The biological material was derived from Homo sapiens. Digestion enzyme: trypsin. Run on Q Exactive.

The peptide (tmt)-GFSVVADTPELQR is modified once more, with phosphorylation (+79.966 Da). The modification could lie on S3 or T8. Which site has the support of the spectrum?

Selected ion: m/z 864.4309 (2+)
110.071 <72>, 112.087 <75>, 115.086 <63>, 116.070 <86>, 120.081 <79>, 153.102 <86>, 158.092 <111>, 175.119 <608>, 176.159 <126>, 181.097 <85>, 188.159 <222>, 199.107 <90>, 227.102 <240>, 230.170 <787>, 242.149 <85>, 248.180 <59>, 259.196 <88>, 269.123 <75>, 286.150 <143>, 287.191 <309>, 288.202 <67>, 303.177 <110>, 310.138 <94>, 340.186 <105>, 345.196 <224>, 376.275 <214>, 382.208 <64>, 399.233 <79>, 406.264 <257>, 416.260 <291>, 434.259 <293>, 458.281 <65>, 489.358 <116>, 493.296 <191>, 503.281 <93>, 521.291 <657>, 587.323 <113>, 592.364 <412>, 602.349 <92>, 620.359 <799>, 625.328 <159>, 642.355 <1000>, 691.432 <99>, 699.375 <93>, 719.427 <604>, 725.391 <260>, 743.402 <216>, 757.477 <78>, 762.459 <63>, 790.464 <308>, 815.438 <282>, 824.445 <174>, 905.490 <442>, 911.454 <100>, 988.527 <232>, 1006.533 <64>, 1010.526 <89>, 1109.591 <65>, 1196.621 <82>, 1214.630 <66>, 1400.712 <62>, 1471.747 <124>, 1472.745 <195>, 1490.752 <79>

ion(s): b3 at 521.291, b4 at 620.359 and b5 at 719.427 | fits: T8 | does not fit: S3. T8 is the modified position, so the peptide reads (tmt)-GFSVVADT(ph)PELQR.

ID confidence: 0.99
Ion assignments: 112.087 -> imm R-NH3; 120.081 -> imm F; 158.092 -> y1-NH3; 175.119 -> y1; 199.107 -> int PE-CO; 227.102 -> int PE; 230.170 -> whole tag; 242.149 -> int LQ; 259.196 -> a1; 286.150 -> y2-NH3; 287.191 -> b1; 303.177 -> y2; 340.186 -> int PEL; 399.233 -> y3-NH3; 406.264 -> a2; 416.260 -> y3; 434.259 -> b2; 493.296 -> a3; 503.281 -> b3-H2O; 521.291 -> b3; 592.364 -> a4; 602.349 -> b4-H2O; 620.359 -> b4; 625.328 -> y5-NH3; 642.355 -> y5; 691.432 -> a5; 719.427 -> b5; 725.391 -> y6-H3PO4; 790.464 -> b6; 815.438 -> precursor-H3PO4^2+; 905.490 -> b7; 911.454 -> y8-H3PO4; 988.527 -> b8-H3PO4; 1010.526 -> y9-H3PO4; 1109.591 -> y10-H3PO4; 1196.621 -> y11-H3PO4; 1214.630 -> b10-H3PO4